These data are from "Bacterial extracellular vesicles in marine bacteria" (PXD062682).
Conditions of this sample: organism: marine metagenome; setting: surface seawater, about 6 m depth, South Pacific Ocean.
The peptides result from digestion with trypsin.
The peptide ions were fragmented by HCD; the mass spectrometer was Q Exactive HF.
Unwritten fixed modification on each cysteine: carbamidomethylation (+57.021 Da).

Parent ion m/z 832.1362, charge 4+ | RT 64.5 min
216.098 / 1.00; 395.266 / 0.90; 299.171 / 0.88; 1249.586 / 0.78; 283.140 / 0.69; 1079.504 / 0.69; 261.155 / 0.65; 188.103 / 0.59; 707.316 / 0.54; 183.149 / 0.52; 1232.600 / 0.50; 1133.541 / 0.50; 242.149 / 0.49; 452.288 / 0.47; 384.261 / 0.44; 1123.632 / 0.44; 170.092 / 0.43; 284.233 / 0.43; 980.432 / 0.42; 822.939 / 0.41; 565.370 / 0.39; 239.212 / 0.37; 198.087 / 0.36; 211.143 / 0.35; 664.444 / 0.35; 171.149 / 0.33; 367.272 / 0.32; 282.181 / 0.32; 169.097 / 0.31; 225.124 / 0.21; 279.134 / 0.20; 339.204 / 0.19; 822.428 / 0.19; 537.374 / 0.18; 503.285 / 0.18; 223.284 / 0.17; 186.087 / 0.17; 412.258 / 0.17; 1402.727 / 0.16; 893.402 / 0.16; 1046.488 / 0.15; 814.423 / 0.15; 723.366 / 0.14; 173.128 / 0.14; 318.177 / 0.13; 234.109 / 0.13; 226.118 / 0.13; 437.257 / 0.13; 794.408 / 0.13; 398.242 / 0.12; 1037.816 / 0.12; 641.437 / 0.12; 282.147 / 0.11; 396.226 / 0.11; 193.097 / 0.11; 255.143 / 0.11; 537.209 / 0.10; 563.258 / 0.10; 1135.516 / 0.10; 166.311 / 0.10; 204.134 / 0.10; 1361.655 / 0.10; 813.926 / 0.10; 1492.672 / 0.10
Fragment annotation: 204.134 = y2, 261.155 = y3, 503.285 = y5, 723.366 = y7, 794.408 = y8, 169.097 = b2, 282.181 = b3, 395.266 = b4, 367.272 = a4
First choice: APILSDSSCKSAYPGQITSNM[Oxidation]FCAGYLEGGK - probable
Molecular formula: C142H221N37O49S3
Precursor mass error: +1.7 ppm
Backbone bonds with an ion: 8 of 30
Order taken from the database: A1-P2, S5-C23, G25-Y26, L27-E28, G30-K31